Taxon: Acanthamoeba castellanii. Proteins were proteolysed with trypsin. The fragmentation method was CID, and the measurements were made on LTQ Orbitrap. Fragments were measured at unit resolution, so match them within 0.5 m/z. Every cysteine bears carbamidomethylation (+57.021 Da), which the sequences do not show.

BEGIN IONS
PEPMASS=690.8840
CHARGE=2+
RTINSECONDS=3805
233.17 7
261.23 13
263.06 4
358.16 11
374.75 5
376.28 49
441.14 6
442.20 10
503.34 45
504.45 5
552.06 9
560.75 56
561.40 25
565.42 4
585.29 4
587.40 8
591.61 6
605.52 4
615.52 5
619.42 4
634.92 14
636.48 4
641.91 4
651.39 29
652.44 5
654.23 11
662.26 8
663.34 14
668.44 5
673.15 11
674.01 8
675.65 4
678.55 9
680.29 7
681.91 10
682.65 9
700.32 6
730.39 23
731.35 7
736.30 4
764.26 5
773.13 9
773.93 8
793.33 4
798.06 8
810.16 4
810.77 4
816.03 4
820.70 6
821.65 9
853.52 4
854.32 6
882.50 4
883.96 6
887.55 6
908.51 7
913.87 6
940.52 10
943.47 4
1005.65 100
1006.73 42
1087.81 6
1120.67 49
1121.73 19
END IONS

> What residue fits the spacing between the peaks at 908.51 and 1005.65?
The gap amounts to 97.14; the matching residue is proline (P) at residue mass 97.05.

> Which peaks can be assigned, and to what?
651.39 -> y5, 821.65 -> y7 +GL, 908.51 -> y8 +S, 1005.65 -> y9 +P, 503.34 -> y9 2+, 1120.67 -> y10 +D, 560.75 -> y10 2+, 261.23 -> b2 +LF, 376.28 -> b3 +D, 730.39 -> b7, 940.52 -> b9 +PL, 552.06 -> y10-H2O 2+, 358.16 -> b3-H2O, 233.17 -> a2, 681.91 -> precursor-H2O 2+, 652.44 -> y5 13C, 731.35 -> b7 13C, 1006.73 -> y9 13C, 1121.73 -> y10 13C

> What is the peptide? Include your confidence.
LFDPSGLPLFFK
Conf.: confident

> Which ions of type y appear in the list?
y5, y7, y8, y9 and y10.

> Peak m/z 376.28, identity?
m/z 376.28, ion b3, the first 3 residues (LFD), charge 1+.